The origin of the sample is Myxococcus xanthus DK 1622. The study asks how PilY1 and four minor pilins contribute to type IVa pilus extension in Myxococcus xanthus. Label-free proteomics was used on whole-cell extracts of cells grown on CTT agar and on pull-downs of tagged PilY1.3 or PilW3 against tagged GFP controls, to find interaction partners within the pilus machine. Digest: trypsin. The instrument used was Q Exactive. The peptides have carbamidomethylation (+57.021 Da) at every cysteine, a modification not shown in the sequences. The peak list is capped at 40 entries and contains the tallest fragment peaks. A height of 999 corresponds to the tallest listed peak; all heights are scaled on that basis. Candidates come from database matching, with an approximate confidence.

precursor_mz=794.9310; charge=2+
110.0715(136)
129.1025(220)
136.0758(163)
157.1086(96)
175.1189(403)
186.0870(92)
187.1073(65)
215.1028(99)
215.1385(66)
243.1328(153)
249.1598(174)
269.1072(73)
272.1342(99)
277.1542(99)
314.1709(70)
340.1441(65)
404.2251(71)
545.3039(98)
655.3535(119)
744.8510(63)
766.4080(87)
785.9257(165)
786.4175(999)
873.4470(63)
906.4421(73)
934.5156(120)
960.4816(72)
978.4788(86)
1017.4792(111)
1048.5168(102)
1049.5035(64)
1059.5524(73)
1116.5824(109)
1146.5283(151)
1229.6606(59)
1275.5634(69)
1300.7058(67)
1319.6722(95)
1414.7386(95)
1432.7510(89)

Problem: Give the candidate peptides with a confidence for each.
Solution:
1. RINAAEAFSVGLANR (very strong, 99%)

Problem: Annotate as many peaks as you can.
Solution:
157.1086: y1-H2O
175.1189: y1
186.0870: internal-NA
187.1073: internal-SV
272.1342: y2-NH3
655.3535: b6
785.9257: p-H2O^2
786.4175: p-NH3^2
873.4470: b8
934.5156: y9
960.4816: b9
1059.5524: b10
1116.5824: b11
1229.6606: b12
1300.7058: b13
1319.6722: y13
1414.7386: b14
1432.7510: y14

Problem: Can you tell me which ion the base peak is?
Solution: What appears at m/z 786.4175 is p-NH3^2, namely the whole peptide after loss of ammonia.